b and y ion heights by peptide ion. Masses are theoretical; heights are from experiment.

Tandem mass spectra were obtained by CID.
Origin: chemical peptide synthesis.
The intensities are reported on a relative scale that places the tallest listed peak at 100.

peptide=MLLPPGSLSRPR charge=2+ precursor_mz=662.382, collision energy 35
mz 245.13 intens 6 b2
mz 272.17 intens 4 y2
mz 358.21 intens 4 y6^2
mz 358.22 intens 4 b3
mz 386.72 intens 4 y7^2
mz 428.27 intens 1 y3
mz 435.25 intens 13 y8^2
mz 455.27 intens 2 b4
mz 483.78 intens 100 y9^2
mz 515.30 intens 3 y4
mz 526.80 intens 3 b10^2
mz 540.32 intens 16 y10^2
mz 552.32 intens 3 b5
mz 575.33 intens 2 b11^2
mz 596.86 intens 4 y11^2
mz 609.34 intens 6 b6
mz 628.39 intens 4 y5
mz 696.37 intens 2 b7
mz 715.42 intens 2 y6
mz 772.44 intens 4 y7
mz 809.46 intens 3 b8
mz 869.50 intens 11 y8
mz 896.49 intens 1 b9
mz 966.55 intens 21 y9
mz 1052.59 intens 6 b10
mz 1079.63 intens 3 y10
mz 1149.64 intens 4 b11
mz 1192.72 intens 1 y11

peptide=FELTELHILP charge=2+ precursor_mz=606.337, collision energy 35
mz 229.15 intens 2 y2
mz 277.12 intens 7 b2
mz 342.24 intens 1 y3
mz 361.22 intens 1 y6^2
mz 390.20 intens 2 b3
mz 435.72 intens 1 b7^2
mz 468.28 intens 1 y8^2
mz 479.30 intens 3 y4
mz 491.25 intens 2 b4
mz 492.26 intens 10 b8^2
mz 532.80 intens 1 y9^2
mz 548.81 intens 67 b9^2
mz 592.38 intens 3 y5
mz 620.29 intens 1 b5
mz 721.42 intens 2 y6
mz 733.38 intens 2 b6
mz 822.47 intens 6 y7
mz 870.44 intens 2 b7
mz 935.56 intens 11 y8
mz 983.52 intens 13 b8
mz 1064.60 intens 1 y9
mz 1096.60 intens 100 b9

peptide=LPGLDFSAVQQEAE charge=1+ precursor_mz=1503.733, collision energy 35
mz 476.20 intens 2 y4
mz 496.28 intens 6 b5
mz 604.26 intens 8 y5
mz 643.34 intens 10 b6
mz 703.33 intens 4 y6
mz 730.38 intens 6 b7
mz 774.36 intens 7 y7
mz 801.41 intens 20 b8
mz 861.39 intens 12 y8
mz 900.48 intens 67 b9
mz 1008.46 intens 21 y9
mz 1028.54 intens 56 b10
mz 1123.49 intens 5 y10
mz 1156.60 intens 54 b11
mz 1236.57 intens 2 y11
mz 1285.64 intens 92 b12
mz 1293.60 intens 30 y12
mz 1356.68 intens 100 b13
mz 1390.65 intens 40 y13

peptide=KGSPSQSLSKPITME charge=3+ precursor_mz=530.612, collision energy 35
mz 148.06 intens 1 y1
mz 186.12 intens 1 b2
mz 229.12 intens 1 b5^2
mz 273.16 intens 1 b3
mz 279.10 intens 5 y2
mz 293.15 intens 1 b6^2
mz 336.67 intens 2 b7^2
mz 370.21 intens 3 b4
mz 380.15 intens 3 y3
mz 393.21 intens 9 b8^2
mz 403.21 intens 2 y7^2
mz 436.73 intens 6 b9^2
mz 457.24 intens 4 b5
mz 459.75 intens 2 y8^2
mz 500.77 intens 7 b10^2
mz 503.27 intens 4 y9^2
mz 549.30 intens 1 b11^2
mz 567.30 intens 1 y10^2
mz 585.30 intens 2 b6
mz 590.29 intens 5 y5
mz 605.84 intens 11 b12^2
mz 610.81 intens 1 y11^2
mz 656.37 intens 28 b13^2
mz 659.34 intens 1 y12^2
mz 672.33 intens 7 b7
mz 718.38 intens 4 y6
mz 721.89 intens 100 b14^2
mz 731.37 intens 4 y14^2
mz 785.42 intens 3 b8
mz 805.41 intens 21 y7
mz 872.45 intens 1 b9
mz 918.50 intens 1 y8
mz 1000.54 intens 1 b10
mz 1005.53 intens 1 y9
mz 1097.59 intens 1 b11
mz 1311.73 intens 1 b13

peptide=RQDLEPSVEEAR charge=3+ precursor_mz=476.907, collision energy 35
mz 143.09 intens 1 b2^2
mz 175.12 intens 1 y1
mz 188.10 intens 1 y3^2
mz 246.16 intens 3 y2
mz 252.62 intens 1 y4^2
mz 257.14 intens 2 b4^2
mz 285.17 intens 1 b2
mz 302.16 intens 4 y5^2
mz 321.66 intens 10 b5^2
mz 345.67 intens 1 y6^2
mz 370.19 intens 2 b6^2
mz 375.20 intens 4 y3
mz 394.20 intens 100 y7^2
mz 400.19 intens 4 b3
mz 413.71 intens 5 b7^2
mz 458.72 intens 1 y8^2
mz 463.24 intens 9 b8^2
mz 504.24 intens 16 y4
mz 513.28 intens 10 b4
mz 515.26 intens 1 y9^2
mz 527.76 intens 3 b9^2
mz 572.78 intens 1 y10^2
mz 592.28 intens 2 b10^2
mz 603.31 intens 3 y5
mz 627.80 intens 1 b11^2
mz 636.81 intens 1 y11^2
mz 642.32 intens 54 b5
mz 690.34 intens 2 y6
mz 739.37 intens 1 b6
mz 787.39 intens 10 y7
mz 826.41 intens 2 b7
mz 916.44 intens 1 y8
mz 925.47 intens 1 b8
mz 1054.52 intens 1 b9